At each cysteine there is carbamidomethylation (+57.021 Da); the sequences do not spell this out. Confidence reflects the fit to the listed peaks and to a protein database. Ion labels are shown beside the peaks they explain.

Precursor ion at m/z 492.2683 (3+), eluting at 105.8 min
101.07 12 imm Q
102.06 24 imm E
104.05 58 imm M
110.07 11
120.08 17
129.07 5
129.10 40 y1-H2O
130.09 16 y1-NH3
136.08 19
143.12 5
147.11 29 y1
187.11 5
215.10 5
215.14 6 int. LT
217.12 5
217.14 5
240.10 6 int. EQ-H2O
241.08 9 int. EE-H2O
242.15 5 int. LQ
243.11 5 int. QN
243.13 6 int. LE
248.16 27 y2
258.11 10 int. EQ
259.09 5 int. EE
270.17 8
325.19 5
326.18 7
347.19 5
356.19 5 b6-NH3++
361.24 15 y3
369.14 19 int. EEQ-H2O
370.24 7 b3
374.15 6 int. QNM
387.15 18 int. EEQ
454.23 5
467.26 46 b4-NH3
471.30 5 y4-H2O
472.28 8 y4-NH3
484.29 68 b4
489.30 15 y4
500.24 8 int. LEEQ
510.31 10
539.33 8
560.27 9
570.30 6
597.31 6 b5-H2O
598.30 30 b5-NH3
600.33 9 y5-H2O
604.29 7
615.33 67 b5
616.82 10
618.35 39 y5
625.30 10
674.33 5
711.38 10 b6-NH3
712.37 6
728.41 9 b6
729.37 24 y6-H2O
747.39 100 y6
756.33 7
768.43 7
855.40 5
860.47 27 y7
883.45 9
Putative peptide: KLQNMLEEQLTK
ID confidence: 99%
Lower-ranked matches: none
Calculated monoisotopic mass: 1473.7861 Da; Cleavages seen: 9 of 11; Residues the ladder does not order: K1-Q3

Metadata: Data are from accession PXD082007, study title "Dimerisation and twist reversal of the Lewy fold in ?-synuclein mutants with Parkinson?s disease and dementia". The origin of the sample is Homo sapiens. The sample: material: brain; extract: sarkosyl-insoluble fraction; method: label-free LC-MS/MS, Q Exactive Plus. enzyme=trypsin. Fragmentation method: HCD.